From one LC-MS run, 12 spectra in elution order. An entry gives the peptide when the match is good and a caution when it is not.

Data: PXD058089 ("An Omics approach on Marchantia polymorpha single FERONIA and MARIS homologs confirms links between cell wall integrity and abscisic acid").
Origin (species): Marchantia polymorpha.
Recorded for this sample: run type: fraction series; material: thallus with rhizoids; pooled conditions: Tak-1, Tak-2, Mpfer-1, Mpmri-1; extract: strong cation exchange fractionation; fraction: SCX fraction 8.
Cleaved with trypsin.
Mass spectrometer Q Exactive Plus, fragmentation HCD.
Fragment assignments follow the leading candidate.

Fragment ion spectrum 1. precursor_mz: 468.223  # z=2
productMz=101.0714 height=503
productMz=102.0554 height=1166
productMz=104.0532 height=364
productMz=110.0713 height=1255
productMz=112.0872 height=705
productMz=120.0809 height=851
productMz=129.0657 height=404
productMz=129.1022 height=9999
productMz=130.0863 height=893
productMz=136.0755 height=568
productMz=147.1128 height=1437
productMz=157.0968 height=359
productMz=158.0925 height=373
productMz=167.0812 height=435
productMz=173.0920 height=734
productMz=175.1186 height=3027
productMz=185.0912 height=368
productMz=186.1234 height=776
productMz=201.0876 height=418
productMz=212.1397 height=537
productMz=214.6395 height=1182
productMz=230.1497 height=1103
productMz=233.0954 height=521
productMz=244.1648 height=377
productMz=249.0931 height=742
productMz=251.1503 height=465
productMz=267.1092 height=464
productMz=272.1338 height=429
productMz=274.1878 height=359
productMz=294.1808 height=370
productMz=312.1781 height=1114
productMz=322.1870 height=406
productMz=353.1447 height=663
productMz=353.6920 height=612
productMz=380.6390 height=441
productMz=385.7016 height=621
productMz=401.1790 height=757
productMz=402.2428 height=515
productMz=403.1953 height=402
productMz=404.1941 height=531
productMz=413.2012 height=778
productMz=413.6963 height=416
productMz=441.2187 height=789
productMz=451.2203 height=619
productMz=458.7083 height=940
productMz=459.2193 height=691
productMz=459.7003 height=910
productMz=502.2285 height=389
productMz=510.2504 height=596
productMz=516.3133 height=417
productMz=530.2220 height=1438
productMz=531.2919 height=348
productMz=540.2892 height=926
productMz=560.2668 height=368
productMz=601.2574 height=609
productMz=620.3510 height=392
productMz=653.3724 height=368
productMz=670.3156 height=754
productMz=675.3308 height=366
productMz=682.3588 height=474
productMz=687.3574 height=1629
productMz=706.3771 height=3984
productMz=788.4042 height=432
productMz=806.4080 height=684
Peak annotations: 175.12 = y1, 312.18 = y2, 441.22 = y3, 540.29 = y4, 687.36 = y5, 788.40 = y6, 249.09 = b2, 158.09 = y1-NH3, 385.70 = y6-H2O++, 185.09 = b2-CH4SO, 459.22 = p-H2O++, 102.06 = immonium E, 104.05 = immonium M, 110.07 = immonium H, 112.09 = immonium R-NH3, 120.08 = immonium F
Possible identities:
1. M(ox)TFVEHR | highly likely

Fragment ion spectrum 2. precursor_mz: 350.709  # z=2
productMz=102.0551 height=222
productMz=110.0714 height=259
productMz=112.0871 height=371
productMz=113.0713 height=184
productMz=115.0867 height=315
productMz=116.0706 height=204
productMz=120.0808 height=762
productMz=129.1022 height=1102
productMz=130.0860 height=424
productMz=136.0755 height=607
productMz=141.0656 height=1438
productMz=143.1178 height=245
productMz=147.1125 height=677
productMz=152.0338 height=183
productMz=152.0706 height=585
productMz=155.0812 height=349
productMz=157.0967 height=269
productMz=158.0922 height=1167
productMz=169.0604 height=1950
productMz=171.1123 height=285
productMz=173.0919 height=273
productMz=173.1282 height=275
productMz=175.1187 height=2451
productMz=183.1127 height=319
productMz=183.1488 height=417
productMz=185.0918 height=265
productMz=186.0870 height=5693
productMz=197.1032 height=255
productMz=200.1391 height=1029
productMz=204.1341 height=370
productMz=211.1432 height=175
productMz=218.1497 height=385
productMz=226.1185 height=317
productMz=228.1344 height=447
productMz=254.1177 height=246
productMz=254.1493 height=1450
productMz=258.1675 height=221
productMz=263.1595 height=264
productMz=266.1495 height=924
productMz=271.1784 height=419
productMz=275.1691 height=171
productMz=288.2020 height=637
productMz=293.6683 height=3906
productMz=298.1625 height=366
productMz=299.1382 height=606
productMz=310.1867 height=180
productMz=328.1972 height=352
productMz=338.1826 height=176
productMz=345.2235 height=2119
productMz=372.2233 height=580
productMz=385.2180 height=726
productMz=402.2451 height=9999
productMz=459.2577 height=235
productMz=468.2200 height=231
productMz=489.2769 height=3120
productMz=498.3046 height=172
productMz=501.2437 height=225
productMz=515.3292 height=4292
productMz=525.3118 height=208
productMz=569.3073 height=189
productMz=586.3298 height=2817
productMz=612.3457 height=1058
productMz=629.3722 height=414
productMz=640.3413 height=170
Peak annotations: 175.12 = y1, 288.20 = y2, 345.22 = y3, 402.25 = y4, 515.33 = y5, 258.17 = y5++, 629.37 = y6, 186.09 = b2, 328.20 = y3-NH3, 385.22 = y4-NH3, 498.30 = y5-NH3, 612.35 = y6-NH3, 169.06 = b2-NH3, 338.18 = b4-H2O, 158.09 = a2, 271.18 = a3, 143.12 = internal-IG-CO, 171.11 = internal-IG, 200.14 = internal-NI-CO, 228.13 = internal-NI, 112.09 = immonium R-NH3
Possible identities:
1. ANIGGLR | highly likely

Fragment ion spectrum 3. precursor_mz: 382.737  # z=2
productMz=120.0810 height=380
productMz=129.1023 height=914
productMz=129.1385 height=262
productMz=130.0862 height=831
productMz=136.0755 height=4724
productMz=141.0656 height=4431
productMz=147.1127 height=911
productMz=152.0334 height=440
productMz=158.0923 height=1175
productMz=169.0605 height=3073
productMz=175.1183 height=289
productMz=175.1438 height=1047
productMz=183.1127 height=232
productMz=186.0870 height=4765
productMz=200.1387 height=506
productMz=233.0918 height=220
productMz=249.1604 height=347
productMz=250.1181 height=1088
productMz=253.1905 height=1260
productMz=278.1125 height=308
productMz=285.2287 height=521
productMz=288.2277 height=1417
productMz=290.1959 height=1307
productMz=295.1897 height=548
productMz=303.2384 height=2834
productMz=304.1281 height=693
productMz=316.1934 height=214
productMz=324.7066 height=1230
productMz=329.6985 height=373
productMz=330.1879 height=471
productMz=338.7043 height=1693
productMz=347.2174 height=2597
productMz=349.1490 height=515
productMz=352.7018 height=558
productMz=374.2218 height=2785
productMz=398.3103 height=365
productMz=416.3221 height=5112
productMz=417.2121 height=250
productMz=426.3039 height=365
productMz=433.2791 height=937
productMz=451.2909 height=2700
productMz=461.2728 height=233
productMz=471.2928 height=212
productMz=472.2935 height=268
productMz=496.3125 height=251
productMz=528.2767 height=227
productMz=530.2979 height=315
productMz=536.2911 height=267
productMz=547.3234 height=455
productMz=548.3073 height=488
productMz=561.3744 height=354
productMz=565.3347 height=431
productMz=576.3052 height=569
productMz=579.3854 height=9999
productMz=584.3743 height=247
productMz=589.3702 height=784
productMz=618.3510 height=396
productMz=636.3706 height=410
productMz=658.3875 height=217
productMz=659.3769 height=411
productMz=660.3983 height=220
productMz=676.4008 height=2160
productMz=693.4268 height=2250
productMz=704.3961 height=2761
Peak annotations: -
Possible identities: unidentified

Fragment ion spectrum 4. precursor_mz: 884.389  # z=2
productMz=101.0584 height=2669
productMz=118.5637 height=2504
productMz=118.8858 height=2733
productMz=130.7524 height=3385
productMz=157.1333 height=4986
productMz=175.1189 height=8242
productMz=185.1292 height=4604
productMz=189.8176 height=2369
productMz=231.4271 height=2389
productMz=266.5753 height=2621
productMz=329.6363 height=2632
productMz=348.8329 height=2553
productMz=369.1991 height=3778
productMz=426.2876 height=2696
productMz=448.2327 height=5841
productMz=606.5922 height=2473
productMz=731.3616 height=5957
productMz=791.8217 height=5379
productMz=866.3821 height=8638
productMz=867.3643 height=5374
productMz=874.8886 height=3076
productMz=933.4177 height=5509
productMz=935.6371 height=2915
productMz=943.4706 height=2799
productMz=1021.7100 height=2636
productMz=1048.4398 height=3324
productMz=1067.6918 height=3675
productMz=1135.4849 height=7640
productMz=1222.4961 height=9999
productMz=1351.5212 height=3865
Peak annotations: -
Possible identities: unassigned

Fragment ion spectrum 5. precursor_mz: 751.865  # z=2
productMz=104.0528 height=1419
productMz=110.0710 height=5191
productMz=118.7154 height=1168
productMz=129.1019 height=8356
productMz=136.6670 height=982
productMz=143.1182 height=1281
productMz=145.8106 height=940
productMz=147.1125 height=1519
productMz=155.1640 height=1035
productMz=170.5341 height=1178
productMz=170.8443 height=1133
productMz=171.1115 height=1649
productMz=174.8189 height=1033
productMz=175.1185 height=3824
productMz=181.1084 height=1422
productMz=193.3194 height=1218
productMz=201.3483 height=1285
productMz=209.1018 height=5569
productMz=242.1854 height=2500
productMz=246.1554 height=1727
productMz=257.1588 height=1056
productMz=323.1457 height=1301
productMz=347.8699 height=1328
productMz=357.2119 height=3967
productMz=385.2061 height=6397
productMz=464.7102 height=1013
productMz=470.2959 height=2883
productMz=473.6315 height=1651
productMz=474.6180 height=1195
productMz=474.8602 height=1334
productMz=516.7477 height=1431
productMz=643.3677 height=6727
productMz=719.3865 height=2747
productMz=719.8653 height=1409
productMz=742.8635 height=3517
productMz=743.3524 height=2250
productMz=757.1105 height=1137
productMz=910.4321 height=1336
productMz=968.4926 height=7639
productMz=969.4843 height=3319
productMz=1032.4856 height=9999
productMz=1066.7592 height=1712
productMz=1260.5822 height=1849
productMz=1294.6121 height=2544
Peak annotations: -
Possible identities: none found

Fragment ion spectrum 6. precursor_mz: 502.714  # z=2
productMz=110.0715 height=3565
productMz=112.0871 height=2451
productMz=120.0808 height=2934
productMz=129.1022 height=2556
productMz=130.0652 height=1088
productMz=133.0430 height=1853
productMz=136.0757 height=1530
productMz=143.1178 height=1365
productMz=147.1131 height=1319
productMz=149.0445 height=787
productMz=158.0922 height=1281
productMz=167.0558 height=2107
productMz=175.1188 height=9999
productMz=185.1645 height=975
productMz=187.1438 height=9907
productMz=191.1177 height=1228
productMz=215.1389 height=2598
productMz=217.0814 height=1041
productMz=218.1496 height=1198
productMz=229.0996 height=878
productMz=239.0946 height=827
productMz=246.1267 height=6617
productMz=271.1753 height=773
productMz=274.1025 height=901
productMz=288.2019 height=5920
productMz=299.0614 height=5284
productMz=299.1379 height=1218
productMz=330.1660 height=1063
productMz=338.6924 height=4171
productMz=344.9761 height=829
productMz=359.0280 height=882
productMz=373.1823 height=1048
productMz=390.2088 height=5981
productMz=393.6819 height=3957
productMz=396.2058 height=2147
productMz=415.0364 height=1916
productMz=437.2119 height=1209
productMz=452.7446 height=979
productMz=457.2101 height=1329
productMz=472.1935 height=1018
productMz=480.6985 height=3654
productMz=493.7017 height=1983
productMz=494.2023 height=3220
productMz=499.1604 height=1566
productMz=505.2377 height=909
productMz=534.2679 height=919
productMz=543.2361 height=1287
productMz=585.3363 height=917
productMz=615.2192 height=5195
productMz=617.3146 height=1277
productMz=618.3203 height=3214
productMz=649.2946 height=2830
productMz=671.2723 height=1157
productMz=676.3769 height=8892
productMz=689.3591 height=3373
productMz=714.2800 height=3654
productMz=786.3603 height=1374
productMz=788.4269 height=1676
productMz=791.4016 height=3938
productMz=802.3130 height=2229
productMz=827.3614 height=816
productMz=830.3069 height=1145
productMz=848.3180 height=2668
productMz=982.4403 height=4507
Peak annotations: -
Possible identities: none found

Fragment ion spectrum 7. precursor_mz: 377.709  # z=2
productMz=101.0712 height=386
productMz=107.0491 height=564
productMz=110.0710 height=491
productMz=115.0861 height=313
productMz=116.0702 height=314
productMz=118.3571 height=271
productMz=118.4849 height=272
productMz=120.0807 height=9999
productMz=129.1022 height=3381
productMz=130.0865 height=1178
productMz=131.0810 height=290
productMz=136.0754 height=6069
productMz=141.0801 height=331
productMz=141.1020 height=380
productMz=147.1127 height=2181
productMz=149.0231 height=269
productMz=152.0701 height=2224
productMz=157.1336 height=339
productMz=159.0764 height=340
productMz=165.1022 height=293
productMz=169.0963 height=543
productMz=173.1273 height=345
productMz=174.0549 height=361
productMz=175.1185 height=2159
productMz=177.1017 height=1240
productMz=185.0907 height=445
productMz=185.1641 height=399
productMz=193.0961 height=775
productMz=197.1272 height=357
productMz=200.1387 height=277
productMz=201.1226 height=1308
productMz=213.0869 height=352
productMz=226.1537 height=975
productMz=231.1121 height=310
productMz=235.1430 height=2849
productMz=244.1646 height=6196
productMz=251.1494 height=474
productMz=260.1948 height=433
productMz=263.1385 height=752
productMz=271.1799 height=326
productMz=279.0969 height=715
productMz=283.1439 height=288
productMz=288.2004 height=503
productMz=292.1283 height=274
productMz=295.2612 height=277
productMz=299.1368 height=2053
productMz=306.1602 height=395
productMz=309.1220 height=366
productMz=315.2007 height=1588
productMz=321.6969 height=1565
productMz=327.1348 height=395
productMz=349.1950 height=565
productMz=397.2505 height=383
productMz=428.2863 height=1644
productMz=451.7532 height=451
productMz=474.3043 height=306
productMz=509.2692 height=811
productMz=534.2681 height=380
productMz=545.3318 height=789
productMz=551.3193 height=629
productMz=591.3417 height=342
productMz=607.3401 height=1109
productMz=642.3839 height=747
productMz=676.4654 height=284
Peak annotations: -
Possible identities: unassigned

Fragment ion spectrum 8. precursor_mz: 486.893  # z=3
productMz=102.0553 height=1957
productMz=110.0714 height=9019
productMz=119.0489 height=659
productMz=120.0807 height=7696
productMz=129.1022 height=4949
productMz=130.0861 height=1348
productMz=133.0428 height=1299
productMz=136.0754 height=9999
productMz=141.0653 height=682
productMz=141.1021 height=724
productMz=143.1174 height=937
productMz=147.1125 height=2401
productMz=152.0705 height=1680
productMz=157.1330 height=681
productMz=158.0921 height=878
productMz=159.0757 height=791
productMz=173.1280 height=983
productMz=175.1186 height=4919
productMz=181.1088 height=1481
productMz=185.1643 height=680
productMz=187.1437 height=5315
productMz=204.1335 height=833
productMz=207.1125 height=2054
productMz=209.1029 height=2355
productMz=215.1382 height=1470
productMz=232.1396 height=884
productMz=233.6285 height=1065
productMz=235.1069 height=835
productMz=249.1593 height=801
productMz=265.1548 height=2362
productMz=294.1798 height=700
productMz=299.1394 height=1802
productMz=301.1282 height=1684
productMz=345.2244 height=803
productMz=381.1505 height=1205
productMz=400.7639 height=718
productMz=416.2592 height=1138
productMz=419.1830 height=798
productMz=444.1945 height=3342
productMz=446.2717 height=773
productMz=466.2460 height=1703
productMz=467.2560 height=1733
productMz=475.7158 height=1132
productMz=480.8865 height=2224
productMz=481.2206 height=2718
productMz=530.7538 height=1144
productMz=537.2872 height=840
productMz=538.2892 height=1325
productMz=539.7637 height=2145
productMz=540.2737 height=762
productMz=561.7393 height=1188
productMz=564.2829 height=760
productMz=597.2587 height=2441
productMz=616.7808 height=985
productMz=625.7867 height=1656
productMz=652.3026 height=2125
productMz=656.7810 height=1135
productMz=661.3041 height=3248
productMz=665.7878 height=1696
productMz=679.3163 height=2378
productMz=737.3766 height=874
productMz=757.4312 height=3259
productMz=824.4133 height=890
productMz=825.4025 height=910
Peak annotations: -
Possible identities: no reliable match

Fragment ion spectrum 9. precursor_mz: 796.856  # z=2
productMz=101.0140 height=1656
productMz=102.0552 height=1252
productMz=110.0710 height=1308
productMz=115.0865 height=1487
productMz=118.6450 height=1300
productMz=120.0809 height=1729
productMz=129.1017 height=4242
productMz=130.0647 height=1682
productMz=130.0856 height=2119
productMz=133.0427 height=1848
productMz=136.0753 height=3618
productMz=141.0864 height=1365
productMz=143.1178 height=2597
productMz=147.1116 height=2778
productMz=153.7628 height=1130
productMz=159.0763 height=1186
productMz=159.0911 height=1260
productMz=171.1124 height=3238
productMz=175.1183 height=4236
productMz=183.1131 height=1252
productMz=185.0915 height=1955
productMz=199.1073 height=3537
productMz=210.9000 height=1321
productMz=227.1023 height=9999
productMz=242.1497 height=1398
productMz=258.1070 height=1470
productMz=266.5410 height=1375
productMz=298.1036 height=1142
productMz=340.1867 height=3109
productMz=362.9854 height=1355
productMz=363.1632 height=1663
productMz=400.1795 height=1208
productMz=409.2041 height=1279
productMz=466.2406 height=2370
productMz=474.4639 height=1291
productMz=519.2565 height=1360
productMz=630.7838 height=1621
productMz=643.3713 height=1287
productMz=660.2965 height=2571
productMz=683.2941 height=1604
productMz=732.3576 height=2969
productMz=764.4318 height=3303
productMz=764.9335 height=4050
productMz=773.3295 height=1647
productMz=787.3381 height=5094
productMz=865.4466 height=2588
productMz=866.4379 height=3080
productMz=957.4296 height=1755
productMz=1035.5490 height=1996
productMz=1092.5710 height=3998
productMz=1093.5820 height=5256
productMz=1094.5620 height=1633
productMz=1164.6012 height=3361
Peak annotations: -
Possible identities: no peptide assigned

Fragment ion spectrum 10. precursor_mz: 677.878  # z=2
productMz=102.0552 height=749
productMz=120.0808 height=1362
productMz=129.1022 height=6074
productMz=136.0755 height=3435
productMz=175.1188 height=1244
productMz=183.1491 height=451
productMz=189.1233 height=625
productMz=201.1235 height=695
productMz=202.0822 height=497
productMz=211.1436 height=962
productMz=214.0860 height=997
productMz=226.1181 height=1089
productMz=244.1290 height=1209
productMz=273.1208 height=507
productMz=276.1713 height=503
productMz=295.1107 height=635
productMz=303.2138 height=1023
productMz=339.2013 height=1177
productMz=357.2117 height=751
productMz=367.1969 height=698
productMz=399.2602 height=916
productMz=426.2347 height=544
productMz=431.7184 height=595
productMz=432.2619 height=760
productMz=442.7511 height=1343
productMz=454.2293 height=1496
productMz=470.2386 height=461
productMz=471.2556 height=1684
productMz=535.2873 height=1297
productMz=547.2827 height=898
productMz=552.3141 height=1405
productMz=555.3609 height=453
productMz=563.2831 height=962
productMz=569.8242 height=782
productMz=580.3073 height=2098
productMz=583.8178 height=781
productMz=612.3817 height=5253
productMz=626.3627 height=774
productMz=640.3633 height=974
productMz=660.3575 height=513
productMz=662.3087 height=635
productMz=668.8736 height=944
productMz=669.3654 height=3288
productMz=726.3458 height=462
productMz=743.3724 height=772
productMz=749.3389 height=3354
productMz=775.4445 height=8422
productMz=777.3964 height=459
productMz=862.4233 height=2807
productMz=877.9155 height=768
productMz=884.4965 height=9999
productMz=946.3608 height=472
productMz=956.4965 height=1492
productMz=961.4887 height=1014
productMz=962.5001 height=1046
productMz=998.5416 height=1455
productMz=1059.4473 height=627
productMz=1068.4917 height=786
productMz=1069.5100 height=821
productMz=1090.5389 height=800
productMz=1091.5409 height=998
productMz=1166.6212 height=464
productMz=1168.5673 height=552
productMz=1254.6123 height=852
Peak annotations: -
Possible identities: unidentified
Several fragments fit a peptide of similar m/z: FKDISNAYEVLSDDEKR, 3+, precursor 677.00. Ions: 175.12 = y1, 276.17 = b2, 303.21 = y2, 547.28 = y4, 662.31 = y5, 749.34 = y6, 862.42 = y7, 961.49 = y8, 1090.54 = y9

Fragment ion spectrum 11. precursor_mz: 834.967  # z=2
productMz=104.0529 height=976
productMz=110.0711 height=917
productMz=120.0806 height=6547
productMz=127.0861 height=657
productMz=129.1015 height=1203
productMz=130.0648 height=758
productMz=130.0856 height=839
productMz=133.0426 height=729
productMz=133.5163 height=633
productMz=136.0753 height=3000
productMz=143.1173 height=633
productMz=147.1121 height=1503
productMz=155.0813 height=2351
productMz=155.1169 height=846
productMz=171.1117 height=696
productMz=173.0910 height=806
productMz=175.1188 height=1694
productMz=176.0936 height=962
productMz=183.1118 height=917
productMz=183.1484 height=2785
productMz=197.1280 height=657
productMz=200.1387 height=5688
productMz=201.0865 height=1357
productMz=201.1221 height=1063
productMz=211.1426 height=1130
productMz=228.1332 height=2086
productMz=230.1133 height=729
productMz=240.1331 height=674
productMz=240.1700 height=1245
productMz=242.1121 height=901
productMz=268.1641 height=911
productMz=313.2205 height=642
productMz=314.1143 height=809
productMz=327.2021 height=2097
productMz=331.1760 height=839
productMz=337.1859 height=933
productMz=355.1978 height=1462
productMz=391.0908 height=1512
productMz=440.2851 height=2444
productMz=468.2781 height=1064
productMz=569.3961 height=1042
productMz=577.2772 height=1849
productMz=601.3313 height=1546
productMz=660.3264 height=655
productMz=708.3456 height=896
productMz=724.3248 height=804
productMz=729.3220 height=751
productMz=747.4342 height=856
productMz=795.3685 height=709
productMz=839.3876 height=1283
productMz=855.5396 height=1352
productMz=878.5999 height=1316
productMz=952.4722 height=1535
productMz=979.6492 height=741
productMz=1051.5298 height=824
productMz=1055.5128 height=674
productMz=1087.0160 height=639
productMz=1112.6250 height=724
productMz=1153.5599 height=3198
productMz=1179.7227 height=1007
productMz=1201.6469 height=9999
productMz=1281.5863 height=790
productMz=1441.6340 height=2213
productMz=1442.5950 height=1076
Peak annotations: 147.11 = y1, 747.43 = y7, 1201.65 = y11, 601.33 = y11++, 201.12 = b2, 355.20 = b4, 468.28 = b5, 129.10 = y1-H2O, 130.09 = y1-NH3, 183.11 = b2-H2O, 240.13 = b3-H2O, 337.19 = b4-H2O, 327.20 = a4, 440.29 = a5, 242.11 = internal-SGP, 268.16 = internal-GPI, 104.05 = immonium M
Possible identities:
1. LSGPIPDEIGLLSMVK | more likely than not

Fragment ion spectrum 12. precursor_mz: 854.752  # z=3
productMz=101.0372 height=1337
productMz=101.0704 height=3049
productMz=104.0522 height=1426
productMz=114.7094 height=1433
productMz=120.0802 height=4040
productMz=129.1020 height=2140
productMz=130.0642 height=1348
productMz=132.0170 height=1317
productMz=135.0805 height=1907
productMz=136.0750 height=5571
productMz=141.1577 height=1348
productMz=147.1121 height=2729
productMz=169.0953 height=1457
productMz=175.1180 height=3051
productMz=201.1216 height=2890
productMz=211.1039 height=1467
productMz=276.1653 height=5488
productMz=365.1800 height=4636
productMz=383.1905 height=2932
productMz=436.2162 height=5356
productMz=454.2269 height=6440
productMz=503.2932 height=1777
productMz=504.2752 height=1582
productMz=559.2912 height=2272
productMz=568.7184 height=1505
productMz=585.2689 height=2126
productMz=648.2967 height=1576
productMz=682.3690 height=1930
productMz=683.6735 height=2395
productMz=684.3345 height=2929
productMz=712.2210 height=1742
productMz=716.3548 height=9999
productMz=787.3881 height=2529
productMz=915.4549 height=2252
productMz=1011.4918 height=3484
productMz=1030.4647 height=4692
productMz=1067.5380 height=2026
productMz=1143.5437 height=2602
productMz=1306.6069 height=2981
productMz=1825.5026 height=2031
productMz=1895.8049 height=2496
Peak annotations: -
Possible identities: none found